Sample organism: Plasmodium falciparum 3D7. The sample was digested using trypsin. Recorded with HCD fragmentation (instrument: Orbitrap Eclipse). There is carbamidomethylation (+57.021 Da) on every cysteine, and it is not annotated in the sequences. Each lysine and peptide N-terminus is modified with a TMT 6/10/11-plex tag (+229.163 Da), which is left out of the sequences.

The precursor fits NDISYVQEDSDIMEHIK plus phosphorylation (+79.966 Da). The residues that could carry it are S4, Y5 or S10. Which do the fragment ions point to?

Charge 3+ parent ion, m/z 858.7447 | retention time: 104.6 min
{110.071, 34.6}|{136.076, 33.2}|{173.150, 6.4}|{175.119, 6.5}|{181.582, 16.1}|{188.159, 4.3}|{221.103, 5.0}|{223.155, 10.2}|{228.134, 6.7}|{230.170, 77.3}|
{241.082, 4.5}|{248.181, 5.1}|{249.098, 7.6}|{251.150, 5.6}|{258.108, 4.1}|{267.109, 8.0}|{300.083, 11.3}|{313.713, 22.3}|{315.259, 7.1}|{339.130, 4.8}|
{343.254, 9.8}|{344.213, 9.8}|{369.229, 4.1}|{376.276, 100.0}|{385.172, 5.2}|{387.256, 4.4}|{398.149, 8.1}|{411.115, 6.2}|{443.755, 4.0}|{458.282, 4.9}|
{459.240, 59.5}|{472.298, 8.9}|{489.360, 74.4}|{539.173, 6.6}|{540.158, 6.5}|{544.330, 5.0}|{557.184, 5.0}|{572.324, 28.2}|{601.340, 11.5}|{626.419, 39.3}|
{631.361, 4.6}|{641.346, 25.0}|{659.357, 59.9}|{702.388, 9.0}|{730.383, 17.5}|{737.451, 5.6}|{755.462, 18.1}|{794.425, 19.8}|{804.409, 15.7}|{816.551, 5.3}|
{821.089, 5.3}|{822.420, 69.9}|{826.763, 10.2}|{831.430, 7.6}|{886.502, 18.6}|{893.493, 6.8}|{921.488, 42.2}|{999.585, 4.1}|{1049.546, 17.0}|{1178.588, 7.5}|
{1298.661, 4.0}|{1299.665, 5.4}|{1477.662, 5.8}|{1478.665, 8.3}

Modification site S10, peptide NDISYVQEDS[+79.9663]DIMEHIK. There is a fit between b5 at 822.420, b6 at 921.488 and b7 at 1049.546 and S10, and none between b5 at 822.420, b6 at 921.488 and b7 at 1049.546 and Y5. b4 at 659.357, b5 at 822.420 and b6 at 921.488: consistent with S10, not with S4.

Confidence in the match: almost certain, 99%
Matched peaks: 376.276 (y1 +K); 489.360 (y2 +I); 626.419 (y3 +H); 313.713 (y3++); 755.462 (y4 +E); 886.502 (y5 +M); 443.755 (y5++); 999.585 (y6 +I); 344.213 (b1 +N); 459.240 (b2 +D); 572.324 (b3 +I); 659.357 (b4 +S); 822.420 (b5 +Y); 921.488 (b6 +V); 1049.546 (b7 +Q); 1178.588 (b8 +E); 737.451 (y4-H2O); 369.229 (y4-H2O++); 1298.661 (y9-H3PO4); 641.346 (b4-H2O); 804.409 (b5-H2O); 1477.662 (b11-H3PO4); 544.330 (a3); 631.361 (a4); 794.425 (a5); 893.493 (a6); 223.155 (HI-CO internal); 228.134 (VQ internal); 249.098 (EH-H2O internal); 251.150 (HI internal); 258.108 (QE internal); 267.109 (EH internal); 398.149 (MEH internal); 110.071 (imm H); 136.076 (imm Y); 230.170 (whole tag); 1299.665 (y9-H3PO4 iso1); 1478.665 (b11-H3PO4 iso1)